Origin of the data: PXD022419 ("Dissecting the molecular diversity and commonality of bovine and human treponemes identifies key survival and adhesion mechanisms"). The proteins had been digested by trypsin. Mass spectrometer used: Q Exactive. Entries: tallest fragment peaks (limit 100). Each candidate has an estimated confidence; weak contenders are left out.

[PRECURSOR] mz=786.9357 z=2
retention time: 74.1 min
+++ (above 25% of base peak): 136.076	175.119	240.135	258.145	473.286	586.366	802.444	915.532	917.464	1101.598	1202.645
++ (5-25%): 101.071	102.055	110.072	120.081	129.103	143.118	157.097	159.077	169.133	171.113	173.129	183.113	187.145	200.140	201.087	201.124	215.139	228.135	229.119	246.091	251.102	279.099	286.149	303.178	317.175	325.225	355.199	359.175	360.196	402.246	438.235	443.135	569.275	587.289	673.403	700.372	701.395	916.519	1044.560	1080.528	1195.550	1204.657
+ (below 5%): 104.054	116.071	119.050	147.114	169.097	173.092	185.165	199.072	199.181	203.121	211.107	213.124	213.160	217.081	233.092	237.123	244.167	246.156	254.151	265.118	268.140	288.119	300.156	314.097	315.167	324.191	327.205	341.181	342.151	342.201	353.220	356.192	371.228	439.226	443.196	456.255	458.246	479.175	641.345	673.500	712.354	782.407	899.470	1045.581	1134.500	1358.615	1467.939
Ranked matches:
1. VGTITGEIESILNAR (99%)
Chemical formula: C67H117N19O24 | Calculated monoisotopic mass: 1571.8519 Da | Explained intensity: 51% | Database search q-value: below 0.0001 | Source protein: ABC transporter ATP-binding protein (FUT82_03880, A0A0B7GWI6) | Residues: 301-315
Fragment matches:
802.444 y7+
1202.645 y11+
1101.598 y10+
473.286 y4+
586.366 y5+
175.119 y1+
915.532 y8+
240.135 b3-H2O+
258.145 b3+
201.124 SI internal
228.135 LN internal
673.403 y6+
187.145 TI-CO internal
1044.560 y9+
200.140 LN-CO internal
129.103 a2+
157.097 b2+
183.113 SI-H2O internal
215.139 TI internal
102.055 Imm-E
360.196 y3+
159.077 GT internal
700.372 y13-NH3++
173.129 SI-CO internal
288.119 TGE internal
456.255 y4-NH3+
246.156 y2+
300.156 GEI internal
353.220 b4-H2O+
217.081 ES internal
199.072 ES-H2O internal
371.228 b4+
Probable co-eluting peptide: EVLNMLIGEYDYDTDIAVQR (3+, m/z 786.39): b2+ 229.119, y2+ 303.178, b3+ 342.201, y3+ 402.246, b5+ 587.289, y6+ 701.395, y9+ 1080.528